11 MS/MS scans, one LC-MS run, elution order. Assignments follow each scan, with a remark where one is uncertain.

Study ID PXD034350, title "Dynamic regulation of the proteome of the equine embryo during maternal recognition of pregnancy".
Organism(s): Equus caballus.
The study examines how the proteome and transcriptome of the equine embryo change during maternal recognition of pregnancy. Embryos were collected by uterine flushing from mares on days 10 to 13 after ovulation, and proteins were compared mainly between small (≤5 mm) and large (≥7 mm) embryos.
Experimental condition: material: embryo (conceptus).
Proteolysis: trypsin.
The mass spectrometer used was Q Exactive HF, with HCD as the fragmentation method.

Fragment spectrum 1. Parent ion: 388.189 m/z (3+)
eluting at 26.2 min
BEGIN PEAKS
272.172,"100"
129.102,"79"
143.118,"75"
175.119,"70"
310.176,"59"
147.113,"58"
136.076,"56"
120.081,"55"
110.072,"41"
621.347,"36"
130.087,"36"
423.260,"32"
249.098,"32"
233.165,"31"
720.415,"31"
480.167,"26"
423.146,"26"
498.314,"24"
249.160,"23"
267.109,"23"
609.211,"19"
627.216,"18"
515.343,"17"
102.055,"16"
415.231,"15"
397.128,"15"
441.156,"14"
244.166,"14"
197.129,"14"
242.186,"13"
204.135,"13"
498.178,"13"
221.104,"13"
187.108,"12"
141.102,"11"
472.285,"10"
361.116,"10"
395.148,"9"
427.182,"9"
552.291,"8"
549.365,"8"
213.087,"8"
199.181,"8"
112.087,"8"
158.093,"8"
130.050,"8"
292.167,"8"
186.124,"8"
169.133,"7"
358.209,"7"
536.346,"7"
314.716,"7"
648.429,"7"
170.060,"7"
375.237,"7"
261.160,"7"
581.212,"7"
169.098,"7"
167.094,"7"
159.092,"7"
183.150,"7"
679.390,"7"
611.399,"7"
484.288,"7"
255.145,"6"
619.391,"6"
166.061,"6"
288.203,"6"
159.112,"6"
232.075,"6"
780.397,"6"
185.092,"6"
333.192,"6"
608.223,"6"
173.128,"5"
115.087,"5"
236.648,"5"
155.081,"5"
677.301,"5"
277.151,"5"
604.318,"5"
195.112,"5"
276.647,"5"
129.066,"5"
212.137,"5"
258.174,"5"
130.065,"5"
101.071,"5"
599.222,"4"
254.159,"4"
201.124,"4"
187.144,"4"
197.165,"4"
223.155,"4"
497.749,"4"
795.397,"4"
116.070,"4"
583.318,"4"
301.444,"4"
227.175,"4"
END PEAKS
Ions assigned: nothing assigned
Putative IDs: no peptide assigned

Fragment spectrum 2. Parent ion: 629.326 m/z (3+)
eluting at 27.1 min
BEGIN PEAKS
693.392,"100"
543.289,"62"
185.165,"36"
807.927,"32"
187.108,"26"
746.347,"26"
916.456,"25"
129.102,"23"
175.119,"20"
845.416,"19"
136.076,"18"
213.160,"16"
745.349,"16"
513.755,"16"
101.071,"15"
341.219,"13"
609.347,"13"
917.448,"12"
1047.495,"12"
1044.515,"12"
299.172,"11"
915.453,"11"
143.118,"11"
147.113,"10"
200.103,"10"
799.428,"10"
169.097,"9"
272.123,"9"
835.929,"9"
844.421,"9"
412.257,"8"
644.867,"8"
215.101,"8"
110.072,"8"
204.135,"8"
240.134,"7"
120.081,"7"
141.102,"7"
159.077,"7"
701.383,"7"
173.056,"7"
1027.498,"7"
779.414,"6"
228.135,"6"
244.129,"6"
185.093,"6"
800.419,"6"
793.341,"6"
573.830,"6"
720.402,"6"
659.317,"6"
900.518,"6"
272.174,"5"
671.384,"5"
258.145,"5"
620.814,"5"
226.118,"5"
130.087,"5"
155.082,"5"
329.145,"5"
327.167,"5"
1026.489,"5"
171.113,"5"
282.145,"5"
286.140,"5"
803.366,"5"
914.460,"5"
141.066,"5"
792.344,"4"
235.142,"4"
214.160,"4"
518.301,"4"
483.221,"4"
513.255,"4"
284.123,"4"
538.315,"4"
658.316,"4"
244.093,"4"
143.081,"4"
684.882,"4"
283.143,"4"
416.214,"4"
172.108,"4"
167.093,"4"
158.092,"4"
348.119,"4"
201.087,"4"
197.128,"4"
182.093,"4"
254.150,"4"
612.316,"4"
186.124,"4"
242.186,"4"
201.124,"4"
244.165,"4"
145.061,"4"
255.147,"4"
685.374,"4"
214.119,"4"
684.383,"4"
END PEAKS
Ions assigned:
| m/z | ion |
|---|---|
| 693.392 | y_14 2+ |
| 807.927 | y_17 2+ |
| 175.119 | y_1 |
| 609.347 | y_12 2+ |
| 200.103 | internal-AAG |
| 272.123 | b_3 |
| 644.867 | y_13 2+ |
| 110.072 | H immonium |
| 240.134 | internal-PAA |
| 173.056 | b_2 |
| 779.414 | y_16 2+ |
| 244.129 | a_3 |
| 793.341 | b_10-H2O |
| 573.830 | y_11 2+ |
| 900.518 | y_8-NH3 |
| 329.145 | b_4 |
| 327.167 | internal-AGTP |
| 284.123 | internal-DPA |
| 538.315 | y_10 2+ |
| 684.882 | y_14-NH3 2+ |
| 158.092 | y_1-NH3 |
| 145.061 | a_2 |
| 214.119 | internal-GVG |
| 684.383 | y_14-H2O 2+ |
Putative IDs:
1. DGVGGDPAAAGTPAALPHRR, 90%
PTMs: none; Matched intensity: 29%; Peptide ends: one end was not made by the enzyme

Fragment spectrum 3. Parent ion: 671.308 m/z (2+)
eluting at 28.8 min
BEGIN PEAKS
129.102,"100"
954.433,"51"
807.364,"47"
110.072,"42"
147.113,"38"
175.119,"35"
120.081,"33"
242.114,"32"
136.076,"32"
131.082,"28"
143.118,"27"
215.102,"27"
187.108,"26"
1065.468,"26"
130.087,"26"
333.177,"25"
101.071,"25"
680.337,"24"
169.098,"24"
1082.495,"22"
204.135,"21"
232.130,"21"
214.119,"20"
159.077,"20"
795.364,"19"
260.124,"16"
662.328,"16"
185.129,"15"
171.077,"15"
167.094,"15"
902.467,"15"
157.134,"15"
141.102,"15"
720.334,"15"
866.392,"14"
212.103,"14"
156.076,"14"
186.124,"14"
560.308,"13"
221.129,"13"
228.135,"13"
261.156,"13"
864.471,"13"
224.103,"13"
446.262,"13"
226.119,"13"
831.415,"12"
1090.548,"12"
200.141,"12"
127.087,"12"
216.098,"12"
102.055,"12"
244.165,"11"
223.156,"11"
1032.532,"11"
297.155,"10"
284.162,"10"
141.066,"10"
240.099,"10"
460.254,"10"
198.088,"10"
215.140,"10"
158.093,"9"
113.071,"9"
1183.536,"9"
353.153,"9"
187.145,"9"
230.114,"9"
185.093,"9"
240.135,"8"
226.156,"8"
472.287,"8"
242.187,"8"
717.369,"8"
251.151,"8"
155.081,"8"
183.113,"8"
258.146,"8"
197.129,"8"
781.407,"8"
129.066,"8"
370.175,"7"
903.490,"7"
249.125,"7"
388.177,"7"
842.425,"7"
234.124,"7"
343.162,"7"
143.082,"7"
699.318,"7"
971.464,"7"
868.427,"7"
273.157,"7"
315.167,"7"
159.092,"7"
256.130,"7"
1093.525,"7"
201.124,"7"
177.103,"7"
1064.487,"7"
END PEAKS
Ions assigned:
| m/z | ion |
|---|---|
| 129.102 | y_1-H2O |
| 954.433 | y_8 |
| 807.364 | y_7 |
| 147.113 | y_1 |
| 120.081 | F immonium |
| 242.114 | b_2-H2O |
| 131.082 | a_1 |
| 1065.468 | y_9-NH3 |
| 130.087 | y_1-NH3 |
| 333.177 | y_3 |
| 101.071 | Q immonium |
| 1082.495 | y_9 |
| 232.130 | a_2 |
| 159.077 | b_1 |
| 260.124 | b_2 |
| 720.334 | y_6 |
| 560.308 | y_5 |
| 446.262 | y_4 |
| 102.055 | E immonium |
| 1183.536 | y_10 |
| 258.146 | y_2-H2O |
| 370.175 | b_3-H2O |
| 388.177 | b_3 |
| 315.167 | y_3-H2O |
| 1064.487 | y_9-H2O |
Putative IDs:
1. [Carbamidomethyl]-TTQFSC[Carbamidomethyl]NLGEK, 85%
PTMs: carbamidomethylation on the N-terminus and carbamidomethylation on C6; Matched intensity: 39%; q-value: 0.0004

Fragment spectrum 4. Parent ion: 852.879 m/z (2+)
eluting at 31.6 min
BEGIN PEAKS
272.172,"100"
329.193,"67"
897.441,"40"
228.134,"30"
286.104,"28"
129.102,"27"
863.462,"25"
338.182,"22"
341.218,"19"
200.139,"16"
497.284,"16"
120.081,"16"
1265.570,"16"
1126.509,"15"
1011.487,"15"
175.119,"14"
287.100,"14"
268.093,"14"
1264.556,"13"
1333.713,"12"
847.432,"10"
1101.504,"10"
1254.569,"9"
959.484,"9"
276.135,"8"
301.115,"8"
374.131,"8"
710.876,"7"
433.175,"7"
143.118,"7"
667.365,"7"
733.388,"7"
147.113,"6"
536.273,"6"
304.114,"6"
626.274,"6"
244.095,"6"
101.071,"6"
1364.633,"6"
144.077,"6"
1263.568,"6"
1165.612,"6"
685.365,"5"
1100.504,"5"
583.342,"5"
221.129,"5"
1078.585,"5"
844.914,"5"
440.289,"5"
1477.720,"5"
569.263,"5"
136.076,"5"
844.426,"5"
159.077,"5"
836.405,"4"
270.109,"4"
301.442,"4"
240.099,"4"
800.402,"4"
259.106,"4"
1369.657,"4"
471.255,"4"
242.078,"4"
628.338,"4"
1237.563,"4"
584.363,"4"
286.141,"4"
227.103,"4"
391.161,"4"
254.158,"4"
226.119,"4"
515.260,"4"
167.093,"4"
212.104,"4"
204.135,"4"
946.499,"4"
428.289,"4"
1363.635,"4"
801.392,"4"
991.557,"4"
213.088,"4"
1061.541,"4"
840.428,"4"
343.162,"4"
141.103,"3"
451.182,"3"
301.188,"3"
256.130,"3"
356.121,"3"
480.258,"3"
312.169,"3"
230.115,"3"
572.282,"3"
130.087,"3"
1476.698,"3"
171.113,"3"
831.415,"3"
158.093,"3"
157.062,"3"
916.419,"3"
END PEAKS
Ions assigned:
| m/z | ion |
|---|---|
| 272.172 | y_2 |
| 897.441 | y_7 |
| 286.104 | b_3-H2O |
| 120.081 | F immonium |
| 1126.509 | y_9 |
| 1011.487 | y_8 |
| 175.119 | y_1 |
| 1254.569 | y_10 |
| 433.175 | b_4-H2O |
| 304.114 | b_3 |
| 626.274 | internal-PDLQD[Carbamidomethyl] |
| 101.071 | Q immonium |
| 685.365 | y_5 |
| 800.402 | y_6 |
| 1237.563 | y_10-NH3 |
| 391.161 | internal-FQD |
| 451.182 | b_4 |
| 572.282 | y_4 |
| 158.093 | y_1-NH3 |
Putative IDs:
1. DSTFQDNPDLQD[Carbamidomethyl]PR, 45%
2. DSTFQDNPD[Carbamidomethyl]LQDPR, 25%
Positional isomers that this scan does not fully resolve.

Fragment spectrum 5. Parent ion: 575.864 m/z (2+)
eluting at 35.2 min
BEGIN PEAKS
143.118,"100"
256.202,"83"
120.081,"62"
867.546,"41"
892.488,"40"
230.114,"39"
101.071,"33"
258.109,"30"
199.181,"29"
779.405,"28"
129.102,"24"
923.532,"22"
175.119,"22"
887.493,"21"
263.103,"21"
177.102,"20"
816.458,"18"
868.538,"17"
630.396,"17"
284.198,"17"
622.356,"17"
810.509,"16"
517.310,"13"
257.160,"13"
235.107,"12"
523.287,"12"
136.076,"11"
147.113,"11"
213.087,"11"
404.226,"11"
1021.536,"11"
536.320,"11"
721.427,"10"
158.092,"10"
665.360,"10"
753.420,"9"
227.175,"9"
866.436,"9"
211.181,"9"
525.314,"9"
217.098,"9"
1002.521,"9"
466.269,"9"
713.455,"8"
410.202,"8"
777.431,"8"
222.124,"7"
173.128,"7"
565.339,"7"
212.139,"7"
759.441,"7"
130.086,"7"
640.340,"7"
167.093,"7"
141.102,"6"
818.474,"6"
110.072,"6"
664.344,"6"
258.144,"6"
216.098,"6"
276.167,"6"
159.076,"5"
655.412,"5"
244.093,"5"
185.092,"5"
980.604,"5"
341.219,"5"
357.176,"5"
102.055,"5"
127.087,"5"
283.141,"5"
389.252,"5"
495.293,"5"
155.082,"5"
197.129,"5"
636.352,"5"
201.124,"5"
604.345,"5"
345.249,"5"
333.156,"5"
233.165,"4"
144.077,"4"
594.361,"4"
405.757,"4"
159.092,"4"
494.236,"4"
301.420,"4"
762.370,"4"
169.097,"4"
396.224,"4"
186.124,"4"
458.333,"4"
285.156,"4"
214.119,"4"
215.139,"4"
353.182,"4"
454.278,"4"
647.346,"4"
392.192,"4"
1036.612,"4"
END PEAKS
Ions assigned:
| m/z | ion |
|---|---|
| 143.118 | a_1 |
| 256.202 | a_2 |
| 129.102 | y_1-H2O |
| 284.198 | b_2 |
| 622.356 | b_6 |
| 810.509 | y_8 |
| 517.310 | b_5-H2O |
| 147.113 | y_1 |
| 466.269 | internal-PPSAI |
| 713.455 | y_7 |
| 565.339 | internal-PPSAIV |
| 130.086 | y_1-NH3 |
| 980.604 | y_10 |
| 341.219 | b_3 |
| 604.345 | b_6-H2O |
| 345.249 | y_3 |
| 594.361 | a_6 |
| 405.757 | y_8 2+ |
| 458.333 | y_4 |
| 353.182 | internal-PPSA |
Putative IDs:
1. [Carbamidomethyl]-LIGPPSAIVVK, 70%

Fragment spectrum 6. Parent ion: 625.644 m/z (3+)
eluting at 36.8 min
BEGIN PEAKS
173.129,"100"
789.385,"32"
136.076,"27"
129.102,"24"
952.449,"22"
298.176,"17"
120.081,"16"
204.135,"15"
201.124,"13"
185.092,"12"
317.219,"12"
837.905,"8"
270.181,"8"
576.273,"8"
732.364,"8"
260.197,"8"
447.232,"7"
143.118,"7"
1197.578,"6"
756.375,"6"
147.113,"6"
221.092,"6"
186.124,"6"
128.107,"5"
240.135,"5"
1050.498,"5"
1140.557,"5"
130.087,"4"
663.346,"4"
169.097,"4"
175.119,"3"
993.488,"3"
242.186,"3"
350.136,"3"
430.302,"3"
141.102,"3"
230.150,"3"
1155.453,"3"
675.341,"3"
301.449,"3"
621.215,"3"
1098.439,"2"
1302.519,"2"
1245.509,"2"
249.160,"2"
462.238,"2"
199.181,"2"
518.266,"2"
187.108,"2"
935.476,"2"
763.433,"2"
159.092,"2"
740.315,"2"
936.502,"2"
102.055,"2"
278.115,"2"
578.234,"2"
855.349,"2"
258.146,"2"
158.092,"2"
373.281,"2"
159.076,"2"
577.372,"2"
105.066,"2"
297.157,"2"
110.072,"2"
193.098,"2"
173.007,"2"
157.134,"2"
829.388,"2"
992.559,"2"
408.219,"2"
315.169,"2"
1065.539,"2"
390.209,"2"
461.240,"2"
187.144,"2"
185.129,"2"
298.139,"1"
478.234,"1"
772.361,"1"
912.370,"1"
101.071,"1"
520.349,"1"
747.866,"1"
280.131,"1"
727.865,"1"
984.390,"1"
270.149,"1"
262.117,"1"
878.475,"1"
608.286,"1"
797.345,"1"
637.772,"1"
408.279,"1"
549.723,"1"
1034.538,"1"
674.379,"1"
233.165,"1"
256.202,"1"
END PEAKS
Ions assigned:
| m/z | ion |
|---|---|
| 173.129 | a_2 |
| 136.076 | Y immonium |
| 129.102 | y_1-H2O |
| 120.081 | F immonium |
| 201.124 | b_2 |
| 837.905 | y_13 2+ |
| 260.197 | y_2 |
| 1197.578 | y_9 |
| 756.375 | y_12 2+ |
| 147.113 | y_1 |
| 221.092 | internal-YG |
| 240.135 | internal-EK-H2O |
| 130.087 | y_1-NH3 |
| 663.346 | y_10 2+ |
| 242.186 | y_2-H2O |
| 350.136 | internal-YGE |
| 230.150 | internal-EK-CO |
| 462.238 | internal-GEKF |
| 935.476 | y_7 |
| 763.433 | y_6 |
| 102.055 | E immonium |
| 258.146 | internal-EK |
| 373.281 | y_3 |
| 297.157 | internal-GEK-H2O |
| 193.098 | internal-YG-CO |
| 829.388 | y_13-NH3 2+ |
| 315.169 | internal-GEK |
| 187.144 | y_3 2+ |
| 520.349 | y_4 |
| 747.866 | y_12-NH3 2+ |
| 727.865 | y_11 2+ |
| 262.117 | internal-NF |
Putative IDs:
1. SIYGEKFDD[Carbamidomethyl]ENFILK, 30%
2. SIYGEKFD[Carbamidomethyl]DENFILK, 20%
3. SIYGEK[Carbamidomethyl]FDDENFILK, 10%
4. SIYGE[Carbamidomethyl]KFDDENFILK, 5%
Positional isomers that this scan does not fully resolve.

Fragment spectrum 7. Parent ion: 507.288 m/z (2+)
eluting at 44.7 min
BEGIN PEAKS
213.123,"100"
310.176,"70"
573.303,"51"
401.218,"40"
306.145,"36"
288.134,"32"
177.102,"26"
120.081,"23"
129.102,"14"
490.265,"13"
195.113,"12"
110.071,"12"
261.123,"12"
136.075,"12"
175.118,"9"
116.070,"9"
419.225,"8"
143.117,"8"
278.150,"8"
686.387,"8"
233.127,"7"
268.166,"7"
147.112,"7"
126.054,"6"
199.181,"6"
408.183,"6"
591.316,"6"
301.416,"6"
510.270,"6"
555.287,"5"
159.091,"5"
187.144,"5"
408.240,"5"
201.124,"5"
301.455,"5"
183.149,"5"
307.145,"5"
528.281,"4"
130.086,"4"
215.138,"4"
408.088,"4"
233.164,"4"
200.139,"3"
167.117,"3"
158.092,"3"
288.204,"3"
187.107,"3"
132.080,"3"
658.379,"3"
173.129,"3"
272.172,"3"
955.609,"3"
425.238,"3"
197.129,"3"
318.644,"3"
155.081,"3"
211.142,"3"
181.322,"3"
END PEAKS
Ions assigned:
| m/z | ion |
|---|---|
| 213.123 | y_2 |
| 310.176 | y_3 |
| 573.303 | b_5-H2O |
| 401.218 | b_3-H2O |
| 306.145 | b_2 |
| 288.134 | b_2-H2O |
| 177.102 | a_1 |
| 120.081 | F immonium |
| 490.265 | b_4 |
| 195.113 | y_2-H2O |
| 116.070 | y_1 |
| 419.225 | b_3 |
| 278.150 | a_2 |
| 686.387 | b_6-H2O |
| 591.316 | b_5 |
| 187.144 | internal-TI-CO |
| 183.149 | internal-LP-CO |
| 215.138 | internal-TI |
| 197.129 | internal-TI-H2O |
| 211.142 | internal-LP |
Putative IDs:
1. [Carbamidomethyl]-FTIATLPPP, 75%

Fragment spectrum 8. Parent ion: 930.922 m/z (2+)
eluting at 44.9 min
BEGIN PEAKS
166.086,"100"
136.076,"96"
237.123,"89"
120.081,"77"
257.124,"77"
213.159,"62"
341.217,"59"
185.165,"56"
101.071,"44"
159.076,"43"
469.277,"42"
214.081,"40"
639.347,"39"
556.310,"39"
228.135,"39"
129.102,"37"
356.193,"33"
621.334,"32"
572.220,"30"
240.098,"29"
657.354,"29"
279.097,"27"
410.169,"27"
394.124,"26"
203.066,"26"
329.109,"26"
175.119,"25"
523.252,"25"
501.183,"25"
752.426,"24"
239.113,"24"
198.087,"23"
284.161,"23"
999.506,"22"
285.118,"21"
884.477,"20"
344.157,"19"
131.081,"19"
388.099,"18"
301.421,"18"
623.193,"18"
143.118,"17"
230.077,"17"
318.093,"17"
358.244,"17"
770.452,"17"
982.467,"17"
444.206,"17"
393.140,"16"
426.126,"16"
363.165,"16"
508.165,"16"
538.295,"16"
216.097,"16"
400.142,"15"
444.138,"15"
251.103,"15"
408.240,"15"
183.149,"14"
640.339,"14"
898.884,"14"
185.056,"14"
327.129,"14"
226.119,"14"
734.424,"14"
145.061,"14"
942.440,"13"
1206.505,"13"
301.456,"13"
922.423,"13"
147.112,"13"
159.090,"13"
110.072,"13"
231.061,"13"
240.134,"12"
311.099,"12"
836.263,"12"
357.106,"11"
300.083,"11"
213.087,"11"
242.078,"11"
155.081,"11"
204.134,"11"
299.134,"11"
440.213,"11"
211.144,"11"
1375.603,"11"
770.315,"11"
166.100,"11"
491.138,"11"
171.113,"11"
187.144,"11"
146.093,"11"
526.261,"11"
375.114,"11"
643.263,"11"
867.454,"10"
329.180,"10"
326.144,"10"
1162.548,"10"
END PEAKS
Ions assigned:
| m/z | ion |
|---|---|
| 166.086 | y_1 |
| 136.076 | Y immonium |
| 237.123 | y_2 |
| 120.081 | F immonium |
| 213.159 | b_2 |
| 341.217 | b_3 |
| 185.165 | a_2 |
| 101.071 | Q immonium |
| 469.277 | b_4 |
| 639.347 | b_6-H2O |
| 556.310 | b_5 |
| 356.193 | internal-VQQ |
| 657.354 | b_6 |
| 394.124 | internal-DYD |
| 752.426 | b_7-H2O |
| 198.087 | internal-GSA-H2O |
| 999.506 | b_9 |
| 884.477 | b_8 |
| 344.157 | internal-QQS |
| 318.093 | internal-DDS |
| 770.452 | b_7 |
| 982.467 | b_9-NH3 |
| 444.206 | internal-TLND |
| 393.140 | internal-NDY |
| 363.165 | y_4-H2O |
| 508.165 | internal-NDYD |
| 538.295 | b_5-H2O |
| 216.097 | internal-GSA |
| 640.339 | b_6-NH3 |
| 300.083 | internal-DDS-H2O |
| 1375.603 | b_12-NH3 |
| 375.114 | internal-DDSG |
| 867.454 | b_8-NH3 |
| 329.180 | internal-TLN |
| 326.144 | internal-QQS-H2O |
Putative IDs:
1. IVQQSTLNDYDDSGSAF picked at isotope +1, 99%
PTMs: none; Matched intensity: 48%; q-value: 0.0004

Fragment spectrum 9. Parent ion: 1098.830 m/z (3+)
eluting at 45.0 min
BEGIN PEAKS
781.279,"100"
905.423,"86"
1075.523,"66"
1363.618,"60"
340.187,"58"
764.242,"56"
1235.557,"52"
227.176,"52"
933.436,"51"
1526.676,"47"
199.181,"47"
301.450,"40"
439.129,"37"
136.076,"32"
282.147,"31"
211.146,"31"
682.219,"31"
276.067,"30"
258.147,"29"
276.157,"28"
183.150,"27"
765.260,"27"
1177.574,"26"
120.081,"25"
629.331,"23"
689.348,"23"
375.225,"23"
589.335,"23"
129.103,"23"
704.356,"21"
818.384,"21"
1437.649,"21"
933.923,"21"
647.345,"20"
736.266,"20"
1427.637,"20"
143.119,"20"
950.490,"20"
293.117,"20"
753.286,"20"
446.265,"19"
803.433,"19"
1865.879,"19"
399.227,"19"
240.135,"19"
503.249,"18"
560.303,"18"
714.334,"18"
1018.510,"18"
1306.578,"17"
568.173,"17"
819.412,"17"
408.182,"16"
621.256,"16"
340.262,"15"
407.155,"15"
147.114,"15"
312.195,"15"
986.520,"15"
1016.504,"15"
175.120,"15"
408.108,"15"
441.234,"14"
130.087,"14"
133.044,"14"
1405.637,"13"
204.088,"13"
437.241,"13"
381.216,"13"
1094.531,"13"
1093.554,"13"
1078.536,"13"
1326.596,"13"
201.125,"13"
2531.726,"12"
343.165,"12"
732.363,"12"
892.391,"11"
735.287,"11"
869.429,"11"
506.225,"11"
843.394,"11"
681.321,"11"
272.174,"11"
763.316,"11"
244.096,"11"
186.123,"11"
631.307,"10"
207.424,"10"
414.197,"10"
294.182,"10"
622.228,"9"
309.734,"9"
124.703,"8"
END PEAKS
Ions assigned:
| m/z | ion |
|---|---|
| 781.279 | b_6 |
| 905.423 | y_8 |
| 1075.523 | y_10 |
| 1363.618 | y_13 |
| 340.187 | internal-PLE |
| 764.242 | b_6-NH3 |
| 1235.557 | y_11 |
| 933.436 | y_17 2+ |
| 1526.676 | y_14 |
| 439.129 | b_3 |
| 136.076 | Y immonium |
| 211.146 | internal-PL |
| 682.219 | b_5 |
| 276.067 | b_2 |
| 258.147 | y_2-H2O |
| 276.157 | y_2 |
| 183.150 | internal-PL-CO |
| 120.081 | F immonium |
| 689.348 | y_6 |
| 375.225 | y_3 |
| 129.103 | y_1-H2O |
| 818.384 | y_7 |
| 647.345 | internal-PTTVFT |
| 1427.637 | b_12 |
| 293.117 | internal-YE |
| 753.286 | a_6 |
| 446.265 | y_4 |
| 1865.879 | y_17 |
| 399.227 | internal-VPTT |
| 503.249 | internal-PLEY |
| 560.303 | y_5 |
| 1018.510 | y_9 |
| 1306.578 | y_12 |
| 568.173 | b_4 |
| 407.155 | internal-YEN |
| 147.114 | y_1 |
| 312.195 | internal-TPL |
| 441.234 | internal-TPLE |
| 130.087 | y_1-NH3 |
| 133.044 | a_1 |
| 201.125 | internal-TV |
| 343.165 | internal-ENV |
| 506.225 | internal-YENV |
| 631.307 | internal-PLEYGA |
| 414.197 | internal-ENAV |
| 294.182 | internal-TPL-H2O |
Putative IDs:
1. C[Carbamidomethyl]DYENVPTTVFTPLEYGAC[Carbamidomethyl]GLSEENAVEK picked at isotope +2, 99%
PTMs: carbamidomethylation on C1 and carbamidomethylation on C19; Matched intensity: 61%; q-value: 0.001

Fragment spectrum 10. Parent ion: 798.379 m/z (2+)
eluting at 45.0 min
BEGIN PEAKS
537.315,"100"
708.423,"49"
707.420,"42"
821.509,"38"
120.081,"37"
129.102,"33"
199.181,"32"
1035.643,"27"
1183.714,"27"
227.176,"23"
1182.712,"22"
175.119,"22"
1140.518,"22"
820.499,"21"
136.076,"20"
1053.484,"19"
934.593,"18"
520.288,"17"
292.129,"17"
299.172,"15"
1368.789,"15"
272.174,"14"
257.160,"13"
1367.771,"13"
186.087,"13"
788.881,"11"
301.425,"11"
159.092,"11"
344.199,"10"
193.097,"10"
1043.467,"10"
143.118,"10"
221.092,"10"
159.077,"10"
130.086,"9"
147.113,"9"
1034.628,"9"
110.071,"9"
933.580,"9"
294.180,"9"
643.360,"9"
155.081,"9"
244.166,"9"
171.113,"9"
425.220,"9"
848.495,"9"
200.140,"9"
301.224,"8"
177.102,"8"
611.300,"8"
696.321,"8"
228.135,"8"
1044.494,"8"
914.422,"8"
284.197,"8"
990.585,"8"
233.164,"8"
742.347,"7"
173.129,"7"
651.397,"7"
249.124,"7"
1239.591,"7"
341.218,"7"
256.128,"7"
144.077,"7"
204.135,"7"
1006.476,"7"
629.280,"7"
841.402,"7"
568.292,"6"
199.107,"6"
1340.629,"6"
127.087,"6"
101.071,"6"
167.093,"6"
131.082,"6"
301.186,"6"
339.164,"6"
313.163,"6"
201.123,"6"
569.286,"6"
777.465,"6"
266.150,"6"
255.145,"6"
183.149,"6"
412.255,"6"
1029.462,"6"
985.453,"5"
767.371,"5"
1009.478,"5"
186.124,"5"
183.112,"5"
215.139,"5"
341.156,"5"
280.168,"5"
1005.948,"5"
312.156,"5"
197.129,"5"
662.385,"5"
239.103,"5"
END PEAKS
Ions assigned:
| m/z | ion |
|---|---|
| 120.081 | F immonium |
| 129.102 | y_1-H2O |
| 1140.518 | y_9 |
| 1053.484 | y_8 |
| 159.092 | W immonium |
| 159.077 | b_1 |
| 130.086 | y_1-NH3 |
| 147.113 | y_1 |
| 294.180 | y_2 |
| 425.220 | y_3 |
| 611.300 | y_4 |
| 228.135 | a_2 |
| 742.347 | y_5 |
| 1239.591 | y_10 |
| 256.128 | b_2 |
| 841.402 | y_6 |
| 1340.629 | y_11 |
| 131.082 | a_1 |
| 339.164 | b_3-H2O |
| 985.453 | b_9 |
Putative IDs:
1. [Carbamidomethyl]-TPTVSPDVMWMFK, 70%

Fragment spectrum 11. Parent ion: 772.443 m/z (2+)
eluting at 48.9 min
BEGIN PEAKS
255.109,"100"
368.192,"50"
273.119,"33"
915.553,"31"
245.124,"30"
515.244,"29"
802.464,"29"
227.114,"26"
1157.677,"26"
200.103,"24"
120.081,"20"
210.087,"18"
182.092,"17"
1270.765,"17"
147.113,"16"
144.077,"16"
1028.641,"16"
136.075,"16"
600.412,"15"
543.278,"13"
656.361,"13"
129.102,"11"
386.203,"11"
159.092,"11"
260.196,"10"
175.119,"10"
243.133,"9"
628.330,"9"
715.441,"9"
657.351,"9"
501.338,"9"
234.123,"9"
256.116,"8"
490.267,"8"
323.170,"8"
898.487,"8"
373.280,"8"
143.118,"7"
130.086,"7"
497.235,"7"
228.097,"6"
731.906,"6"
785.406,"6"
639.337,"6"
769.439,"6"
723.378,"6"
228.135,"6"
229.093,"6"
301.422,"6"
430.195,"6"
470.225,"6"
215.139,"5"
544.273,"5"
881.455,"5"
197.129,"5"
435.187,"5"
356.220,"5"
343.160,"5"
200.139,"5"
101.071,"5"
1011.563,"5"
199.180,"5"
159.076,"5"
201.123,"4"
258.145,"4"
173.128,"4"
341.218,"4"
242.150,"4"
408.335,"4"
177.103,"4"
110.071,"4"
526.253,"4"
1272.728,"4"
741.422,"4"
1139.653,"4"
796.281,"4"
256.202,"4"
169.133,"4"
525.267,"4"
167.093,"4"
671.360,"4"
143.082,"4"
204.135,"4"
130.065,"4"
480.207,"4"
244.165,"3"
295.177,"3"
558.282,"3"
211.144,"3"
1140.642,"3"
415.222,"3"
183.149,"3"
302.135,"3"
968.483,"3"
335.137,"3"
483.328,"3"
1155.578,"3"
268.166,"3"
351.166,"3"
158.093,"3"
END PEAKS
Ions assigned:
| m/z | ion |
|---|---|
| 915.553 | y_7 |
| 515.244 | b_4 |
| 802.464 | y_6 |
| 147.113 | y_1 |
| 1028.641 | y_8 |
| 129.102 | y_1-H2O |
| 159.092 | W immonium |
| 628.330 | b_5 |
| 130.086 | y_1-NH3 |
| 497.235 | b_4-H2O |
| 101.071 | Q immonium |
| 258.145 | b_2 |
| 741.422 | b_6 |
| 1139.653 | y_9-NH3 |
Putative IDs:
1. KEEQIIQVWNKK picked at isotope +1, 20%
2. GTNIKGQLREGTIR picked at isotope +1, 10%
The evidence is split between these peptides.